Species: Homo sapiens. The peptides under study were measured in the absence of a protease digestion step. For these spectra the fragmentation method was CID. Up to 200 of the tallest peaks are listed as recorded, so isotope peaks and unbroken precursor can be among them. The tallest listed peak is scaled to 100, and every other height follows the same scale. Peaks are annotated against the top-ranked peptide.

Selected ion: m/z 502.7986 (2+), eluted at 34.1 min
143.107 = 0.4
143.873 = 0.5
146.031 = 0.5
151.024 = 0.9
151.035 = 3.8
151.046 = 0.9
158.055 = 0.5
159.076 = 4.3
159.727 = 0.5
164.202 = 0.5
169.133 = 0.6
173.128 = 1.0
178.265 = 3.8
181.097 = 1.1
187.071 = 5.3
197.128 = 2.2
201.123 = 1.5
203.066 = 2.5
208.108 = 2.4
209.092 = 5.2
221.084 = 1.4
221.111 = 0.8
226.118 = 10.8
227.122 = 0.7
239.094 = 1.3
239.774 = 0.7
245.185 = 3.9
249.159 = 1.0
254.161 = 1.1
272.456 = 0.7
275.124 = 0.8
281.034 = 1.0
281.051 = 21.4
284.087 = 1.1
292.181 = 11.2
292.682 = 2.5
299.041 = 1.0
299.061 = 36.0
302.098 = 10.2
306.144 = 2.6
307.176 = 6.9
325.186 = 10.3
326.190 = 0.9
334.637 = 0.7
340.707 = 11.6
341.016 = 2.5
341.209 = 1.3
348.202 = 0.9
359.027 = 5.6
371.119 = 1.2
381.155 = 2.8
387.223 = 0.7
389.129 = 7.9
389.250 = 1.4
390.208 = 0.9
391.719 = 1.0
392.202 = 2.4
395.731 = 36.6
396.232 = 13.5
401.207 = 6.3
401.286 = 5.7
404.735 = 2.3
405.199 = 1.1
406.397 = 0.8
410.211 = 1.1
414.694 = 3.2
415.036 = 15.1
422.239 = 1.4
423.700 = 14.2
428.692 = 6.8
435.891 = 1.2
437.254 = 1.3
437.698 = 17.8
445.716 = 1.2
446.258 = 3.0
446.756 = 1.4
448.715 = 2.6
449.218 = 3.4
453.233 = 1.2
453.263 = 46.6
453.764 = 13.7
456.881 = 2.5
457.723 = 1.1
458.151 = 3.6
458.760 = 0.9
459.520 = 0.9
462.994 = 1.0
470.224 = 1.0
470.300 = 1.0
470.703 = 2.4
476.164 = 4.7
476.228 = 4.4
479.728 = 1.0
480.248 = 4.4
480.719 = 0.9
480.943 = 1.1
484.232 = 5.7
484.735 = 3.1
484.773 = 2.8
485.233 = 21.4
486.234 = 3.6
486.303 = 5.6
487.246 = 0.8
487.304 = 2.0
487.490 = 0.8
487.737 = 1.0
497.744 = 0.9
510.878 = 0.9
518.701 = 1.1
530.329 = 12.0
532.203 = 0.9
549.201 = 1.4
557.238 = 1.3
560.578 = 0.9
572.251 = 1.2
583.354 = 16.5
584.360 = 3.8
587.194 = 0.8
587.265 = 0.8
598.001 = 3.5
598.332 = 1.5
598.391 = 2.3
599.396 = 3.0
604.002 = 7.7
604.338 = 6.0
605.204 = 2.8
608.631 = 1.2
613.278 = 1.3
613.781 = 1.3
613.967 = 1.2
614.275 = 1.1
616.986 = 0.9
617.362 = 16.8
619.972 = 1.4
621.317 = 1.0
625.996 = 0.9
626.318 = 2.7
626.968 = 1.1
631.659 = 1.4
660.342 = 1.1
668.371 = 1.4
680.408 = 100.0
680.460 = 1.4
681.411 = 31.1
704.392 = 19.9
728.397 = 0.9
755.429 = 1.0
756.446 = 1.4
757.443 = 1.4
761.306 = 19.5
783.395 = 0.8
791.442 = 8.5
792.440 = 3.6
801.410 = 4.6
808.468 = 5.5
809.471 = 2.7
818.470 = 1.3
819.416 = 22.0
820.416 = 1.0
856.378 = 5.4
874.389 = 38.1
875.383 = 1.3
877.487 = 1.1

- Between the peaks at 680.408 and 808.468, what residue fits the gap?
  The two peaks differ by 128.060; this matches glutamine (Q), residue mass 128.059.

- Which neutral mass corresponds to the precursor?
  1003.583 Da, obtained as 2 × (m/z − 1.00728).

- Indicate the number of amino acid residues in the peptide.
  9 residues in total.

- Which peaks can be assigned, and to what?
  y3 (389.250), y4 (486.303), y5 (583.354), y5^2 (292.181), y6 (680.408), y6^2 (340.707), y7 (808.468), y7^2 (404.735), y8^2 (453.263), b2 (197.128), b3 (325.186), b4 (422.239), b8^2 (437.254), y7-NH3 (791.442), y7-H2O^2 (395.731), b3-H2O (307.176), b6-H2O (598.332), a2 (169.133), y5^2 13C (292.682), b3 13C (326.190), y6^2 13C (341.209), y7-H2O^2 13C (396.232), y8^2 13C (453.764), y4 13C (487.304), y5 13C (584.360), y6 13C (681.411), y7-NH3 13C (792.440), y7 13C (809.471)

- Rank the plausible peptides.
  VPQPPPRTI
Match confidence: 0.99
Another precursor seems to contribute: DADSSERII, charge 2, m/z 503.25; its peaks: b2 (187.071), y2 (245.185), b3 (302.098), b4 (389.129), y3 (401.286), b5 (476.164), y4 (530.329), b6 (605.204), y5 (617.362), y6 (704.392), b7 (761.306), y7 (819.416), b8 (874.389)